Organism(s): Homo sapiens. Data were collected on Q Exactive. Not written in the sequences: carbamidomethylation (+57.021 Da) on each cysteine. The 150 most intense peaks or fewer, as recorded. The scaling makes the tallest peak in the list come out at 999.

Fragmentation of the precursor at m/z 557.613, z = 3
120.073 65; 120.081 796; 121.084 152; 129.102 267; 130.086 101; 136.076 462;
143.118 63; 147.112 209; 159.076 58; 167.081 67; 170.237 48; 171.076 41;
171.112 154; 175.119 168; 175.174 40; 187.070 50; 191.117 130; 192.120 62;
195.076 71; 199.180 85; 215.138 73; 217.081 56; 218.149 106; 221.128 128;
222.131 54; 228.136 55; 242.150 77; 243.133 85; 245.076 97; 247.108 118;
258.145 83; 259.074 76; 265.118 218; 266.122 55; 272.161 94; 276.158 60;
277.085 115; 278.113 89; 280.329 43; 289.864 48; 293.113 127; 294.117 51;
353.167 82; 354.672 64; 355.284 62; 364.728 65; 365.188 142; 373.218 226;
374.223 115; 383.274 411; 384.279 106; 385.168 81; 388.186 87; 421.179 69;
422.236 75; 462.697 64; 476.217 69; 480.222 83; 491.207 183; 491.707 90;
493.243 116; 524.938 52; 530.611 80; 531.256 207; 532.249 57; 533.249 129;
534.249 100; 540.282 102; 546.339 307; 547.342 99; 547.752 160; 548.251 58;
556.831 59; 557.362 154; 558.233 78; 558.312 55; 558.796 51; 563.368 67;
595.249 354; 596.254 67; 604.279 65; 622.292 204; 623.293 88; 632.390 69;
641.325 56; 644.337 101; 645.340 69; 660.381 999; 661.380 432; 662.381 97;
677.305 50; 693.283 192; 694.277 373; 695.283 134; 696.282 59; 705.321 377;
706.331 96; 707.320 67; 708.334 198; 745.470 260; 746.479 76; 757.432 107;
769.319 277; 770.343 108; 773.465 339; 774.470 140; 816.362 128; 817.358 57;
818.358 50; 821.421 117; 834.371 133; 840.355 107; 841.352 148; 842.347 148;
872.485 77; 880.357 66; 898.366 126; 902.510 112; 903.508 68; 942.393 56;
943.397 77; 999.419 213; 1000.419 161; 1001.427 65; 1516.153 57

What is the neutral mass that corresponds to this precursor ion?
1669.817 Da, found by subtracting 1.00728 from the m/z and multiplying the difference by 3.

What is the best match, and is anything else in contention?
RLLYNLEM[+15.9949]EQM[+15.9949]AK
Reliability: almost certain, 99%

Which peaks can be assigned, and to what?
660.381 -> b5, 136.076 -> immonium Y, 661.380 -> b5 isotope, 383.274 -> b3, 705.321 -> y6-64, 773.465 -> b6, 546.339 -> b4, 769.319 -> y6, 129.102 -> y1-18, 745.470 -> a6, 147.112 -> y1, 622.292 -> y5, 365.188 -> y3, 774.470 -> b6 isotope, 834.371 -> y7-64, 898.366 -> y7, 493.243 -> y4, 902.510 -> b7, 218.149 -> y2, 384.279 -> b3 isotope, 130.086 -> y1-17, 547.342 -> b4 isotope, 662.381 -> b5 2nd isotope, 706.331 -> y6-64 isotope, 623.293 -> y5 isotope, 353.167 -> y6-64^2, 385.168 -> y6^2, 746.479 -> a6 isotope, 476.217 -> y4-17, 632.390 -> a5, 903.508 -> b7 isotope, 880.357 -> y7-18, 604.279 -> y5-18, 355.284 -> a3

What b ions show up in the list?
b3, b4, b5, b6 and b7.